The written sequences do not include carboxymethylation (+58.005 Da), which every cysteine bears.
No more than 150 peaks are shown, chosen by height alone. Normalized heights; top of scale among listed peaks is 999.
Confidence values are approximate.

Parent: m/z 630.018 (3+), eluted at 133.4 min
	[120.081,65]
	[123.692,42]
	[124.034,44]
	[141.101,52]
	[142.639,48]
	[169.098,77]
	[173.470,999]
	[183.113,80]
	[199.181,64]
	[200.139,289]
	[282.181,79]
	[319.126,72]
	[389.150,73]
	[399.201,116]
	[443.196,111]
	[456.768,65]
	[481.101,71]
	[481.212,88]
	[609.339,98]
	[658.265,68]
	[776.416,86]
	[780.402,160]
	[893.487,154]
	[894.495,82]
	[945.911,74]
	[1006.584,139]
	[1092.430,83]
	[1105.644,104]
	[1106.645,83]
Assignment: NLCPALIVILGNPIHDK (0.90)
Monoisotopic mass: 1887.0288 Da; Intensity explained: 42%; Bonds covered: 7 of 16; Taxon: Homo sapiens; Neutral mass: 1887.032 Da; Residues the ladder does not order: N1-C3, P4-I7, G11-N12, P13-I14, H15-K17
Fragment annotation: 399.201 y_3 +HDK, 609.339 y_5 +PI, 780.402 y_7 +GN, 893.487 y_8 +L, 1006.584 y_9 +I, 1105.644 y_10 +V, 389.150 b_3 +NLC, 200.139 a_2, 282.181 int PAL, 443.196 int LCPA, 894.495 y_8 13C, 1106.645 y_10 13C

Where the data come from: organism=Homo sapiens. The enzyme used for digestion was trypsin. Tandem mass spectra were obtained on Orbitrap Fusion.